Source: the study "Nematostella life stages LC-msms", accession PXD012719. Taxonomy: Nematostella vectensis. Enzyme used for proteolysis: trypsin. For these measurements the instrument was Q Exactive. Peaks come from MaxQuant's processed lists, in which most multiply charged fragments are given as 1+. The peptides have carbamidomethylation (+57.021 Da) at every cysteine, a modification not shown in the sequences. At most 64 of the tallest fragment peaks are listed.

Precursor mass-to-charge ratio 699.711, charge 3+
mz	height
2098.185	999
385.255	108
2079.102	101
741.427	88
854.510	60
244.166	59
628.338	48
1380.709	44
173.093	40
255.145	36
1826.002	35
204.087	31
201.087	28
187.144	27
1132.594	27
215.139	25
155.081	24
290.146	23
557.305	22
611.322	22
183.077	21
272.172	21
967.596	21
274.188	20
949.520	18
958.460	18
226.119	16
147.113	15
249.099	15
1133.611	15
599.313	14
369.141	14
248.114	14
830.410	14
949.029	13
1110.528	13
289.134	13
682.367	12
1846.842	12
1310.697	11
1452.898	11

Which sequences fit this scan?
EAADEEKKTQLLLQQQPK
Estimated confidence: high, 99%

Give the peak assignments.
147.11	y1+
173.09	a2+
183.08	b2-H2O+
201.09	b2+
244.17	y2+
369.14	b4-H2O+
611.32	y5-NH3+
628.34	y5+
741.43	y6+
854.51	y7+
949.03	y16++
967.60	y8+
1452.90	y12+
1826.00	y15+